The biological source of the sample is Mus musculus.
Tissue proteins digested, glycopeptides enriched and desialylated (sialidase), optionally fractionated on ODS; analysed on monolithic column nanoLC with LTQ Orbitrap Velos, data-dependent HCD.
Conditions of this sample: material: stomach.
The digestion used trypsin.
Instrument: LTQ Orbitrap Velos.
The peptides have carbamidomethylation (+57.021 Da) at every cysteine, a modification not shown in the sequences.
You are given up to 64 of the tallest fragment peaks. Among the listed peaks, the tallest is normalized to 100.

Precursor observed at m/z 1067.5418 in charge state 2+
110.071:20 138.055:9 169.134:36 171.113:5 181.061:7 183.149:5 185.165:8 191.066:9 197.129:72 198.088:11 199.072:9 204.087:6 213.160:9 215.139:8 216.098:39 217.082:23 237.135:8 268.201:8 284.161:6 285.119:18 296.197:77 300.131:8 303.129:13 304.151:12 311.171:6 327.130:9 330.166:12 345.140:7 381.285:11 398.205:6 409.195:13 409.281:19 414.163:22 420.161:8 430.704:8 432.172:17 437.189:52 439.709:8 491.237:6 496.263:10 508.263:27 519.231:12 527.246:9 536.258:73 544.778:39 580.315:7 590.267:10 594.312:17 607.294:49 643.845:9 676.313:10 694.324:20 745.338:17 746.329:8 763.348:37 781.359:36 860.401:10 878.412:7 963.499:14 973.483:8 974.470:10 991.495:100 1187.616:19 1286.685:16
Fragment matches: 191.066 -> y(2) +GD, 304.151 -> y(3) +I, 300.131 -> b(3) +NGQ, 437.189 -> b(4) +H, 536.258 -> b(5) +V, 607.294 -> b(6) +A, 694.324 -> b(7) +S, 781.359 -> b(8) +S, 878.412 -> b(9) +P, 991.495 -> b(10) +I, 544.778 -> b(11)^2 +P, 1187.616 -> b(12) +V, 594.312 -> b(12)^2, 1286.685 -> b(13) +V, 643.845 -> b(13)^2, 420.161 -> b(4)-NH3, 519.231 -> b(5)-NH3, 590.267 -> b(6)-NH3, 676.313 -> b(7)-H2O, 763.348 -> b(8)-H2O, 860.401 -> b(9)-H2O, 973.483 -> b(10)-H2O, 974.470 -> b(10)-NH3, 963.499 -> b(19)-H2O^2, 409.195 -> a(4), 508.263 -> a(5), 169.134 -> PV-CO internal, 171.113 -> VA internal, 185.165 -> VI-CO internal, 197.129 -> PV internal, 198.088 -> SQ-H2O internal, 199.072 -> SE-H2O internal, 213.160 -> VI internal, 216.098 -> SQ internal, 217.082 -> SE internal, 237.135 -> HV internal, 285.119 -> SQS-H2O internal, 296.197 -> PVV internal, 303.129 -> SQS internal, 327.130 -> QSE-H2O internal, 330.166 -> SEI internal, 345.140 -> QSE internal, 409.281 -> IPVV internal, 432.172 -> SQSE internal, 110.071 -> Imm-H
Potential peptides:
1. NGQHVASSPIPVVISQSEIGD [99%]
PTMs: none
Molecular formula: C91H148N26O33
Calculated mass: 2133.0702 Da
Share of listed intensity explained: 86%
Backbone bonds with an ion: 13 of 20
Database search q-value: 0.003
Source protein: Filamin-A (Flna, Q8BTM8)
Protein positions: 2026-2046
Species: Mus musculus
Specificity: one end was not made by the enzyme